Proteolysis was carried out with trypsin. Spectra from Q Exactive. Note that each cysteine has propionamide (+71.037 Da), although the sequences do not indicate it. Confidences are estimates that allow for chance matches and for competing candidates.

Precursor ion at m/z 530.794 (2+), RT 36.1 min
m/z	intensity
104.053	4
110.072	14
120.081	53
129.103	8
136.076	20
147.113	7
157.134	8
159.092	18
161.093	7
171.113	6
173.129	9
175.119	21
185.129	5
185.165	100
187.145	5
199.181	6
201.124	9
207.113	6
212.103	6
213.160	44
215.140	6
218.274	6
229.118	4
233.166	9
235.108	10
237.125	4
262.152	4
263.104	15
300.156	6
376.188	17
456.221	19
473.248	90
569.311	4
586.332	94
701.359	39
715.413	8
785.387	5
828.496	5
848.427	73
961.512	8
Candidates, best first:
1. VLFDIPNSR - 0.99
Mods: none | Residues whose order the peaks leave open: P6-N7
Assignments:
120.081  imm F
175.119  y1
185.165  a2
201.124  int(DI-CO)
212.103  int(PN)
213.160  b2
229.118  int(DI)
235.108  int(FD-CO)
237.125  y4++
262.152  y2
263.104  int(FD)
376.188  int(LFD)
456.221  y4-NH3
473.248  y4
569.311  y5-NH3
586.332  y5
701.359  y6
848.427  y7
961.512  y8